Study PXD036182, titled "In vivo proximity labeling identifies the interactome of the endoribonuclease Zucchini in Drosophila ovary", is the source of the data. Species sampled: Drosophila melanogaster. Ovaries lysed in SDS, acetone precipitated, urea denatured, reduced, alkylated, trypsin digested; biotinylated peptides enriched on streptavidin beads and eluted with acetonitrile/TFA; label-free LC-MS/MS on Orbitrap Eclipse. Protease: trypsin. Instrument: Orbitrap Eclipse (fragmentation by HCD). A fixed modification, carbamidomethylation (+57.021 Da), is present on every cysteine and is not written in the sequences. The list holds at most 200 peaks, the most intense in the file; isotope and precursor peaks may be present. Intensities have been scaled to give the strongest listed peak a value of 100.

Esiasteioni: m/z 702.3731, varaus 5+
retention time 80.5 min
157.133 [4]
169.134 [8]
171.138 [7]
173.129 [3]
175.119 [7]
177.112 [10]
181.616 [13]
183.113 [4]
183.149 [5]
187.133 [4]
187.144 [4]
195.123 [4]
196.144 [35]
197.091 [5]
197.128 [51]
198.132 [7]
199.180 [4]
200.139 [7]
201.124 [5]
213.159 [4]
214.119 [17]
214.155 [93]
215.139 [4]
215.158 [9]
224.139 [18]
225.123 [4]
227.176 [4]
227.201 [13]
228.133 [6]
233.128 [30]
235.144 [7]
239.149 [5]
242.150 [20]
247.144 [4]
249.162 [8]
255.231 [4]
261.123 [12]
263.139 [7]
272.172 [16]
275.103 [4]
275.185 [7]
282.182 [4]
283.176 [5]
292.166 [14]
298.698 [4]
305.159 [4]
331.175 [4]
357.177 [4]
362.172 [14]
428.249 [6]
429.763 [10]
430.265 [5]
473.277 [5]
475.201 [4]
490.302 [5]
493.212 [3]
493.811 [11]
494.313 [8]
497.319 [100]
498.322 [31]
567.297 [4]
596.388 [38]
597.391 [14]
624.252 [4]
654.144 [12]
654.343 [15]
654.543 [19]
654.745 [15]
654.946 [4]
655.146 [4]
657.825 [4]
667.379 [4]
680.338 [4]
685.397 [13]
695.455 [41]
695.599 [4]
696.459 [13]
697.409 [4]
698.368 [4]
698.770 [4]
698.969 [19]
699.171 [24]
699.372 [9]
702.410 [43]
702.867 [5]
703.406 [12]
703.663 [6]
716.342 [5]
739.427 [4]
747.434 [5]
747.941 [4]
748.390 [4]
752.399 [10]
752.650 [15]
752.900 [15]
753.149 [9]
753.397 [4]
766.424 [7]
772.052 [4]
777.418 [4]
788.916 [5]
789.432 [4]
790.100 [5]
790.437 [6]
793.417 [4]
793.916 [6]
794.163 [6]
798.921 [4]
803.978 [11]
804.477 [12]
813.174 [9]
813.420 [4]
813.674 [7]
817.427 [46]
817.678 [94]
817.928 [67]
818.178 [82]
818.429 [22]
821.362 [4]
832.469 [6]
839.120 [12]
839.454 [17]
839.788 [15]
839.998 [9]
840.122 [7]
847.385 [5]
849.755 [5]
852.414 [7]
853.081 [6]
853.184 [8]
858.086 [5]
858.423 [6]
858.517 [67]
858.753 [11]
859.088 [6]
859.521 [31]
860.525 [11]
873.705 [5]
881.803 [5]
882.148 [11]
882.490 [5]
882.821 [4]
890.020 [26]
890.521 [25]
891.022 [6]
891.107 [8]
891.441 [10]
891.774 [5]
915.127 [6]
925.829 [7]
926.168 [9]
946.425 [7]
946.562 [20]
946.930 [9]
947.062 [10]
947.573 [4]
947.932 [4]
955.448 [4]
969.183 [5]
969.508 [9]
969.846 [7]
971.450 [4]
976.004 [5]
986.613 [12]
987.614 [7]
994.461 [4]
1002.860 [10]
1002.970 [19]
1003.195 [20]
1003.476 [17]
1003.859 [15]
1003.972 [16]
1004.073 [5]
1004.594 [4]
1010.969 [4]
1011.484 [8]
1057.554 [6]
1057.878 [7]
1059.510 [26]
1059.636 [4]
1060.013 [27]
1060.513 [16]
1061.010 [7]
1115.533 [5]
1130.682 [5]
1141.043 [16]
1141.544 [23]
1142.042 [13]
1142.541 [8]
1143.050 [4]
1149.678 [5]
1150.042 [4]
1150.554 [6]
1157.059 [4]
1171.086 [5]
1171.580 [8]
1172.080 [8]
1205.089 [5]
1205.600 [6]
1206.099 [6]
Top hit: QIPYTMMKFACFERTVELLYKYVVPKPR
ID confidence: secure
Not ruled out: none close
Modifications: only the fixed ones
Theoretical neutral mass: 3506.8281 Da
Share of listed intensity explained: 36%
Protein: Phosphate carrier protein, mitochondrial (Mpcp2, Q9XZE4)
Residues: 224-251
Taxon: Drosophila melanogaster
Measured neutral mass: 3506.829 Da
Order taken from the database: Q1-I2, P3-Y4, M6-K8, C11-L19, P25-K26
Ions assigned:
ion	m/z
y1	175.119
a2	214.155
a2+i	215.158
b2-H2O	224.139
b2-NH3	225.123
b2	242.150
y4²⁺	249.162
y2	272.172
y5²⁺	298.698
internal PYT	362.172
y7²⁺	429.763
y7²⁺+i	430.265
internal KYVV	490.302
internal PYTM	493.212
y8²⁺	493.811
y8²⁺+i	494.313
y4	497.319
y4+i	498.322
y5	596.388
y5+i	597.391
internal PYTMM	624.252
y26⁵⁺	654.144
y26⁵⁺+i	654.343
y26⁵⁺+2i	654.543
y26⁵⁺+3i	654.745
y6	695.455
y6+i	696.459
prec-H2O⁵⁺	698.770
prec-NH3⁵⁺	698.969
prec-NH3⁵⁺+i	699.171
prec-NH3⁵⁺+2i	699.372
b6-H2O	716.342
y18³⁺	766.424
y19³⁺	790.100
y19³⁺+i	790.437
y20³⁺	839.120
y20³⁺+i	839.454
y20³⁺+2i	839.788
y20³⁺+3i	840.122
b7-H2O	847.385
y7	858.517
y7+i	859.521
y7+2i	860.525
y23³⁺	969.183
y8	986.613
y8+i	987.614
y24³⁺	1002.860
y24³⁺+i	1003.195
y9	1149.678
b19-H2O²⁺	1171.086
b19-NH3²⁺	1171.580
b19-NH3²⁺+i	1172.080